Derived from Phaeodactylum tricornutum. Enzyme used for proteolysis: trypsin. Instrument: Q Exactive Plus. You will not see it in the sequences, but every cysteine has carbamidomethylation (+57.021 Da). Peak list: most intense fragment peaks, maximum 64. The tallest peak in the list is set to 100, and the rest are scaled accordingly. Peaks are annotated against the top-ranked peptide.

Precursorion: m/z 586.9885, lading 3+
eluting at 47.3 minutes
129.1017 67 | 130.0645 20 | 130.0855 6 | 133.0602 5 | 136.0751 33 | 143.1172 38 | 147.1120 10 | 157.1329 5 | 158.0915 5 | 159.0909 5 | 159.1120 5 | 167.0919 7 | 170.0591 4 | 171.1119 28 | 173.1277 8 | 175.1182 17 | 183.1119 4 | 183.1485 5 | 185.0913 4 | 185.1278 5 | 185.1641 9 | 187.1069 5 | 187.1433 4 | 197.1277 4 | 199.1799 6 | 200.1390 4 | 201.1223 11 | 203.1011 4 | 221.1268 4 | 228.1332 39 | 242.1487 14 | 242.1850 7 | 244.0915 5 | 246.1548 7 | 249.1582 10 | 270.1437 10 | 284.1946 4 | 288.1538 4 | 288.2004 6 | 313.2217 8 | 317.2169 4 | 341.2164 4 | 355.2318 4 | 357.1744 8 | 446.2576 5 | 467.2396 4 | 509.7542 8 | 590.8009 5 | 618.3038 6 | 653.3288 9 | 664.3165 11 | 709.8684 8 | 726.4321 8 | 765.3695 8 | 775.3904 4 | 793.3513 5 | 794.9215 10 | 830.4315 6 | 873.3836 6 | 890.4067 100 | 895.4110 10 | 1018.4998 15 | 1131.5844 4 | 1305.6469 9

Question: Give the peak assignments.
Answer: 175.1182 (y1 +R), 664.3165 (y5), 793.3513 (y6 +E), 890.4067 (y7 +P), 1018.4998 (y8 +K), 509.7542 (y8++), 1131.5844 (y9 +L), 1305.6469 (y11 +SS), 653.3288 (y11++), 709.8684 (y12++ +L), 794.9215 (y14++ +GL), 171.1119 (b2 +VA), 228.1332 (b3 +G), 341.2164 (b4 +L), 158.0915 (y1-NH3), 873.3836 (y7-NH3), 143.1172 (a2), 200.1390 (a3), 313.2217 (a4), 173.1277 (internal LS-CO), 183.1119 (internal LS-H2O), 201.1223 (internal LS), 242.1487 (internal AGL), 242.1850 (internal LK), 270.1437 (internal LSS-H2O), 284.1946 (internal GLL), 288.1538 (internal LSS), 355.2318 (internal AGLL)

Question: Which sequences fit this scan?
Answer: VAGLLSSLKPEFNNNR 99%

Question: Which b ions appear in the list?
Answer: b2, b3 and b4.

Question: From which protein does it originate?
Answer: 5-histidylcysteine sulfoxide synthase (ovoA, A0A9E8IL83), residues 711 to 726.

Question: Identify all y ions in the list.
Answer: y1, y5, y6, y7, y8, y9, y11, y12 and y14.